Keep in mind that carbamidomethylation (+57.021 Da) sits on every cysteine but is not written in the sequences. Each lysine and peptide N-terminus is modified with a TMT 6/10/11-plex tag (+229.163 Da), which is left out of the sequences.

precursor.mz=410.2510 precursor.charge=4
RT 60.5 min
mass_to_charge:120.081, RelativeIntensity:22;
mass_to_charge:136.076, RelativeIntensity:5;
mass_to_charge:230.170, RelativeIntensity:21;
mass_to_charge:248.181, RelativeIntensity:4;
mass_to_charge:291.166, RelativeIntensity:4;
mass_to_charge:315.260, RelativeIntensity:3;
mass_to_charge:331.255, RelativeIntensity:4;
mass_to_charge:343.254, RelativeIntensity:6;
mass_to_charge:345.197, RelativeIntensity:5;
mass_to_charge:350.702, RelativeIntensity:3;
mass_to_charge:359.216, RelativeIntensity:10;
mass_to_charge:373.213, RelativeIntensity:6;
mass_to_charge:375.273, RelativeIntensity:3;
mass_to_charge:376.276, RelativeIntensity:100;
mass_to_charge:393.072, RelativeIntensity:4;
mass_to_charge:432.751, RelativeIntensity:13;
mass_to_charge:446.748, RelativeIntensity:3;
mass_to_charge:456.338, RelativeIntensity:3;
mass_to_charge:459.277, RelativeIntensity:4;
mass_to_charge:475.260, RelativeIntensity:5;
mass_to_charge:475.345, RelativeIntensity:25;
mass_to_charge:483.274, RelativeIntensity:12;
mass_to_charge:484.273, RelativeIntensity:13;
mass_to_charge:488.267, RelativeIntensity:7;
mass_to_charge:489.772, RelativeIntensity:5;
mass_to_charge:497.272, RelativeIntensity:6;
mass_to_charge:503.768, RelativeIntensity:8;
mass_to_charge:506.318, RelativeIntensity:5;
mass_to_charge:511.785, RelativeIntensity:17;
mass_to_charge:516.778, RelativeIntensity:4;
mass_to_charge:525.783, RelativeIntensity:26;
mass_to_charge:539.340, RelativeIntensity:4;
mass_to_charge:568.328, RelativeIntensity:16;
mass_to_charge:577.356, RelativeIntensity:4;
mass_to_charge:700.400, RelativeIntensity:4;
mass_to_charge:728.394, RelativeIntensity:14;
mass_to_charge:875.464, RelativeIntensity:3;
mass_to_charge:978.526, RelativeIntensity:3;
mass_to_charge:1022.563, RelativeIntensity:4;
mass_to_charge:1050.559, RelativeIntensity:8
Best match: DRPFFTGLVK
Estimated confidence: near certain
Other candidates: none
Modifications: only the fixed ones; Elemental formula: C72[13C]8H126N16[15N]2O18; Theoretical neutral mass: 1636.9707 Da; Error: +2.6 ppm; Cleavages seen: 7 of 9; Observed mass: 1636.975 Da; Order not fixed by the main ion series: R2-F4
Annotated peaks: 376.276 = y1, 475.345 = y2, 345.197 = b1, 373.213 = b4^2+, 446.748 = b5^2+, 497.272 = b6^2+, 1050.559 = b7, 525.783 = b7^2+, 484.273 = b2-17, 291.166 = b3-17^2+, 728.394 = b4-17, 875.464 = b5-17, 488.267 = b6-18^2+, 516.778 = b7-18^2+, 1022.563 = a7, 120.081 = imm. F, 230.170 = cleaved tag

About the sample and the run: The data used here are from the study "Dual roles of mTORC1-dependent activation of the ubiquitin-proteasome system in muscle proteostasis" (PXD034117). Derived from Mus musculus. Sample conditions: material: skeletal muscle. The proteins had been digested by trypsin. Instrument: Q Exactive HF.